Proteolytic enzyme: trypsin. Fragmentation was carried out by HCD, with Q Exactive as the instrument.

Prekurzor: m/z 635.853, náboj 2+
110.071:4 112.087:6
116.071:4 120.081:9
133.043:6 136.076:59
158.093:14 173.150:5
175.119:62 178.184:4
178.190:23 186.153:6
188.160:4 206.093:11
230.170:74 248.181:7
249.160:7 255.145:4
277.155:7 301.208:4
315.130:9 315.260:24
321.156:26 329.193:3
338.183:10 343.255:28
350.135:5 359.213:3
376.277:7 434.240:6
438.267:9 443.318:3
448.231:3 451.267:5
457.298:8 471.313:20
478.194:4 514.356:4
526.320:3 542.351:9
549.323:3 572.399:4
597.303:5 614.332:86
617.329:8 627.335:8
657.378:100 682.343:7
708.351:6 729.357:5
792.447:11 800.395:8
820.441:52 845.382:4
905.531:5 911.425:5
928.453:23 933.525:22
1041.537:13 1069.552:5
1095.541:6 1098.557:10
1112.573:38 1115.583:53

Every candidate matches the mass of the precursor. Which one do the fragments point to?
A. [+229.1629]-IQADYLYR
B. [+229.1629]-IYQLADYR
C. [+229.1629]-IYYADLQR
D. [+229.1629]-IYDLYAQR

A ([+229.1629]-IQADYLYR). Count the b and y ions that match: 13 for A, 5 for B, 3 for C and 3 for D.

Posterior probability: 99%
Assigned peaks: 175.119 [y1], 338.183 [y2], 451.267 [y3], 614.332 [y4], 729.357 [y5], 800.395 [y6], 928.453 [y7], 343.255 [b1], 471.313 [b2], 542.351 [b3], 657.378 [b4], 820.441 [b5], 933.525 [b6], 158.093 [y1-17], 321.156 [y2-17], 434.240 [y3-17], 597.303 [y4-17], 911.425 [y7-17], 315.260 [a1], 443.318 [a2], 514.356 [a3], 792.447 [a5], 905.531 [a6], 627.335 [p-17^2+], 249.160 [int(YL-28)], 277.155 [int(YL)], 315.130 [int(QAD)], 350.135 [int(ADY)], 478.194 [int(QADY)], 112.087 [immonium R-17], 136.076 [immonium Y], 230.170 [intact tag]